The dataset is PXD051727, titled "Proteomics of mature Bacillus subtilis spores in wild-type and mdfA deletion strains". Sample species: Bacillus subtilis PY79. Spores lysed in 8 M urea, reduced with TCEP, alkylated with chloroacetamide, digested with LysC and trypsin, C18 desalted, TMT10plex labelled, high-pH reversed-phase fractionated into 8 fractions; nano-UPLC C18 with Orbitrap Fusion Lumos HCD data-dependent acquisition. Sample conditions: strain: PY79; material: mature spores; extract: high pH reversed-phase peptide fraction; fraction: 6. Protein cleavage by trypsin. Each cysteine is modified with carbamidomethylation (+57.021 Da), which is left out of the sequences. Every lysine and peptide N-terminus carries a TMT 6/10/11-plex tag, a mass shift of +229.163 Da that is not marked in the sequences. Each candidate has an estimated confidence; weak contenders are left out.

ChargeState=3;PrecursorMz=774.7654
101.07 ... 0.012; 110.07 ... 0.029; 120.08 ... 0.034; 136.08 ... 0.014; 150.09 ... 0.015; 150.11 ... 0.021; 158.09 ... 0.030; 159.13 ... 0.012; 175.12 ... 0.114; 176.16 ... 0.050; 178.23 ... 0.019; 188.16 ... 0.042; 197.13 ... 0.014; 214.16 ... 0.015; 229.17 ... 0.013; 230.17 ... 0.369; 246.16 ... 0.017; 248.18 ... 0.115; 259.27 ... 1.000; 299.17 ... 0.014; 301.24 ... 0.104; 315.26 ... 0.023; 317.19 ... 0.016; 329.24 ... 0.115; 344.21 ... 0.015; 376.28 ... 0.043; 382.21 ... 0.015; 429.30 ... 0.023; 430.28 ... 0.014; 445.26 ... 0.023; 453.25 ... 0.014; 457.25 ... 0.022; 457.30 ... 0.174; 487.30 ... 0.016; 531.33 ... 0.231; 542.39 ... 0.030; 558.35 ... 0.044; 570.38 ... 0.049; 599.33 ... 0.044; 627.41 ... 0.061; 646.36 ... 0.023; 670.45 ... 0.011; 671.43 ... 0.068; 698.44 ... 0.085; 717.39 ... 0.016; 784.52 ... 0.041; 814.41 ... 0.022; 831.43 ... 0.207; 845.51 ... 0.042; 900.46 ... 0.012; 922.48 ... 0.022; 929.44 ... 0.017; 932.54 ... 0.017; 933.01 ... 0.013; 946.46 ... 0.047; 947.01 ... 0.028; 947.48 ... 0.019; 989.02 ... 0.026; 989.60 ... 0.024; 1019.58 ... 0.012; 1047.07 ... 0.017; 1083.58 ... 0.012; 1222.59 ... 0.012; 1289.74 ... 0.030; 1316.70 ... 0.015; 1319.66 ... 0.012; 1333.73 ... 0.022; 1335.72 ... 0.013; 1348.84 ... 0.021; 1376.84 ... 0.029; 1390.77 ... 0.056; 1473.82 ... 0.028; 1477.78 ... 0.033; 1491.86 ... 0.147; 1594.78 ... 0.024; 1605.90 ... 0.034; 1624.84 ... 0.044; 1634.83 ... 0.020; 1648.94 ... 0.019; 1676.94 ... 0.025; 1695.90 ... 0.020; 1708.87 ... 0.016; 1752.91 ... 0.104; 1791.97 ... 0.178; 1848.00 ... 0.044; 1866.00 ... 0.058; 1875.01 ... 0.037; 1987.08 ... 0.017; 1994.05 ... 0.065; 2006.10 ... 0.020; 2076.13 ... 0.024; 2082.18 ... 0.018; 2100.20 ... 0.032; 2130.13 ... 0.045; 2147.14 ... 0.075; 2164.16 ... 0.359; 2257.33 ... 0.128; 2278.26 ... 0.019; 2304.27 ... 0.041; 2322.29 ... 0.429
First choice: VQIGAFSSKDNADTLAAR [0.99]
PTMs: only the fixed ones
Chemical formula: C95[13C]8H170N26[15N]2O32
Theoretical neutral mass: 2321.2745 Da
Precursor error: -0.1 ppm
Bond coverage: 17 of 17
From protein: Sporulation-specific N-acetylmuramoyl-L-alanine amidase (cwlC, Q06320)
Residues whose order the peaks leave open: none
Peak labels: 175.12 [y1+], 246.16 [y2+], 317.19 [y3+], 430.28 [y4+], 531.33 [y5+], 646.36 [y6+], 717.39 [y7+], 831.43 [y8+], 946.46 [y9+], 1477.78 [y12+], 1624.84 [y13+], 1695.90 [y14+], 1752.91 [y15+], 1866.00 [y16+], 1994.05 [y17+], 329.24 [b1+], 457.30 [b2+], 570.38 [b3+], 627.41 [b4+], 698.44 [b5+], 845.51 [b6+], 932.54 [b7+], 1019.58 [b8+], 1376.84 [b9+], 1491.86 [b10+], 1605.90 [b11+], 1676.94 [b12+], 1791.97 [b13+], 947.01 [b14++], 2006.10 [b15+], 158.09 [y1-NH3+], 814.41 [y8-NH3+], 929.44 [y9-NH3+], 1848.00 [y16-H2O+], 989.02 [y17-NH3++], 1875.01 [b14-H2O+], 301.24 [a1+], 429.30 [a2+], 542.39 [a3+], 670.45 [a5+], 1348.84 [a9+], 1648.94 [a12+], 2322.29 [p+], 299.17 [internal QIG], 101.07 [Q immonium], 120.08 [F immonium], 230.17 [whole tag]